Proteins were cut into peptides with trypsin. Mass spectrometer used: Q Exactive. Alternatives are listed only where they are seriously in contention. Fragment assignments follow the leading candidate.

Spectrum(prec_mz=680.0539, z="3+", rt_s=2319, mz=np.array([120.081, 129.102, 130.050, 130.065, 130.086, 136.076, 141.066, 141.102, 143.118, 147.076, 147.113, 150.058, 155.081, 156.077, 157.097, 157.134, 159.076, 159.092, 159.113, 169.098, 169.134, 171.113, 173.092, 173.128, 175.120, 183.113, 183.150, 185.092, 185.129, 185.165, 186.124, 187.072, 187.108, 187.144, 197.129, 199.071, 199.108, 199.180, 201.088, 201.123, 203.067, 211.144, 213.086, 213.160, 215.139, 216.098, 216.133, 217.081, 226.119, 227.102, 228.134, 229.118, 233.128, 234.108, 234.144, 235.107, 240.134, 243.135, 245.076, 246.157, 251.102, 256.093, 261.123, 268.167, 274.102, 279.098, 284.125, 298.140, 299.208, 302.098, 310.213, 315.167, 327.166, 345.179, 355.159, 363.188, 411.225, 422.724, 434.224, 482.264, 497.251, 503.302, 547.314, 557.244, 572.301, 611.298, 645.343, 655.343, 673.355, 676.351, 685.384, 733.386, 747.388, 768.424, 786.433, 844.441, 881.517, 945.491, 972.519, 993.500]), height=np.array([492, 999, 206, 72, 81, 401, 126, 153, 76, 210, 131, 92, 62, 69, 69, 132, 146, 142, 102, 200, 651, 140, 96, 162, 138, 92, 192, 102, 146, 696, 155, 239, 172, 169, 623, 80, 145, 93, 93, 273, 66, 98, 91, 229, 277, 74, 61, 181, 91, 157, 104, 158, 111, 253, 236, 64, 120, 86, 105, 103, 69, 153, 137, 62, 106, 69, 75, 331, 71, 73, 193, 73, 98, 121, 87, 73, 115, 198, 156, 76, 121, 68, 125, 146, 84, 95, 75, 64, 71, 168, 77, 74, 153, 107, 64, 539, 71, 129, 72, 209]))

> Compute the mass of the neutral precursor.
2037.140 Da [(m/z − 1.00728) × 3].

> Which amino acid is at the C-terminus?
Lysine [K].

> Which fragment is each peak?
y1-H2O+ at 129.102, y1-NH3+ at 130.086, y1+ at 147.113, y3-H2O++ at 173.092, a2+ at 185.165, b2+ at 213.160, y2-H2O+ at 216.133, y2+ at 234.144, ADS-H2O internal at 256.093, ADS internal at 274.102, PAE internal at 298.140, IGK internal at 299.208, b3+ at 310.213, KAD internal at 315.167, y3-H2O+ at 345.179, y3+ at 363.188, PAEL internal at 411.225, y8++ at 422.724, y4+ at 434.224, PAELA internal at 482.264, y5+ at 547.314, y6+ at 676.351, y7+ at 747.388, y8+ at 844.441, y9+ at 945.491

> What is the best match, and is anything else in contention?
  VIPVIGKADSLTPAELAESK [99%]

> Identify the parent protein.
Septin (AA0117_g6358, A0A177DB32, Alternaria alternata), residues 161 to 180; it is shared, with other genes numbering 2.

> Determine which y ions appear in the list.
y1, y2, y3, y4, y5, y6, y7, y8 and y9.